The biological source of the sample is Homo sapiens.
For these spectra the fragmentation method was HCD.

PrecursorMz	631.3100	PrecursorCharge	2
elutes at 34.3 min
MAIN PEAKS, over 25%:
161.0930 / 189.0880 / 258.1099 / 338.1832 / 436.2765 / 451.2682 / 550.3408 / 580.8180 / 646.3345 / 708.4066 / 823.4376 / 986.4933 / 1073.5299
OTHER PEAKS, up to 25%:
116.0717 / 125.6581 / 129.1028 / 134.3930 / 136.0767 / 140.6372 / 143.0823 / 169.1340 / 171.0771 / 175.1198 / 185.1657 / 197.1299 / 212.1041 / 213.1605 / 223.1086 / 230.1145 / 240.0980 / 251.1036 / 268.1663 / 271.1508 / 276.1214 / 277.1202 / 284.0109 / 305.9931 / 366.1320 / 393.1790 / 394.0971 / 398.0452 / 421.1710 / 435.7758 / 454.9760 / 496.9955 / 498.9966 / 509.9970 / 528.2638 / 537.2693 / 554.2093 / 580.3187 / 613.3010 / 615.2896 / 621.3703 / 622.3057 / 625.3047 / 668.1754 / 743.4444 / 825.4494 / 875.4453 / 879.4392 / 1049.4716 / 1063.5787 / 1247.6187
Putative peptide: STSYDSAVIYR
Estimated confidence: very strong, 99%
Alternatives: none close
Molecular formula: C55H84N14O20
Explained intensity: 65%
Bonds covered: 9 of 10
Organism: Homo sapiens
Precursor neutral mass: 1260.605 Da
Order not shown by the fragments: S1-T2
Matched peaks:
m/z 136.08: imm(Y)
m/z 161.09: a2
m/z 171.08: b2-H2O
m/z 175.12: y1
m/z 185.17: internal VI-CO
m/z 189.09: b2
m/z 213.16: internal VI
m/z 223.11: internal SY-CO
m/z 251.10: internal SY
m/z 258.11: b3-H2O
m/z 276.12: b3
m/z 338.18: y2
m/z 366.13: internal SYD
m/z 421.17: b4-H2O
m/z 451.27: y3
m/z 528.26: y9-H2O++
m/z 537.27: y9++
m/z 550.34: y4
m/z 554.21: b5
m/z 621.37: y5
m/z 622.31: parent-H2O++
m/z 708.41: y6
m/z 823.44: y7
m/z 986.49: y8
m/z 1073.53: y9